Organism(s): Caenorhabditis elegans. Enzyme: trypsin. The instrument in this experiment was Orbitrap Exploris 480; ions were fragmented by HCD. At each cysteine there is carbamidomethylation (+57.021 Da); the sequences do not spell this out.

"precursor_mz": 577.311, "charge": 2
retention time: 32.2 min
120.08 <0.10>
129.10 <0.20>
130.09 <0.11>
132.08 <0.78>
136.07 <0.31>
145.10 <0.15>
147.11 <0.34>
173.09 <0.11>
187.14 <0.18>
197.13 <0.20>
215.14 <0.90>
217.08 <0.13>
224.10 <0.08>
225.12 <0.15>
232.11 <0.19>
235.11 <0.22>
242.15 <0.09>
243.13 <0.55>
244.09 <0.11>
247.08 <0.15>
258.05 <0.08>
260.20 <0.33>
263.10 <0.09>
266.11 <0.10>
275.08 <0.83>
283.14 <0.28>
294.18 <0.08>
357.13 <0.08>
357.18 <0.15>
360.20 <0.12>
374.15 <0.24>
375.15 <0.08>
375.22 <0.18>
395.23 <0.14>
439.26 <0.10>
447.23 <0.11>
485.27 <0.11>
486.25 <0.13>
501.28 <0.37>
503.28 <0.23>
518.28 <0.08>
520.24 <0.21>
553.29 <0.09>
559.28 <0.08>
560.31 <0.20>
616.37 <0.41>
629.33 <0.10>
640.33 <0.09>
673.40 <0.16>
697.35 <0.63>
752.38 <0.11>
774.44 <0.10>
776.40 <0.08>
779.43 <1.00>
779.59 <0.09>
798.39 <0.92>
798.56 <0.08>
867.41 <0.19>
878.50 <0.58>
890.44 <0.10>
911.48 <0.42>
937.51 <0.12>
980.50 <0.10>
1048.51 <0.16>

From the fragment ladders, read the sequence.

Converting the precursor at m/z 577.311 (2+) to neutral mass gives 1152.607 Da.

y ions: C-terminus first, starting mass water plus a proton (19.018):
y1 147.11: +128.09 = K
y2 294.18: +147.07 = F
y3 395.23: +101.05 = T
y5 553.29: +158.06 = perhaps A + S, or G + T (order unknown)
y6 640.33: +87.04 = S
y7 697.35: +57.02 = G
y8 798.39: +101.04 = T
y9 911.48: +113.09 = L/I
What is left from the last y ion to MH+: 242.13 = perhaps E + L/I, or K + N (order unknown)

These singly charged ions give only part of the sequence: [gap 242.13]LTGS[gap 158.06]TFK. L = Leu or Ile.

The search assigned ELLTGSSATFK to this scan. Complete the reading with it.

EL weighs 242.127, for the gap of 242.13.
SA weighs 158.069, for the gap of 158.06.
Total: 1152.603 Da calculated, 1152.607 Da from the precursor.

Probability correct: 0.99
Peak labels: F immonium = 120.08, y1-H2O = 129.10, y1-NH3 = 130.09, y1 = 147.11, a2 = 215.14, b2-H2O = 225.12, b2 = 243.13, y2 = 294.18, y3 = 395.23, b4-H2O = 439.26, y9-H2O²⁺ = 447.23, y5 = 553.29, y6 = 640.33, y7 = 697.35, y8 = 798.39, y9 = 911.48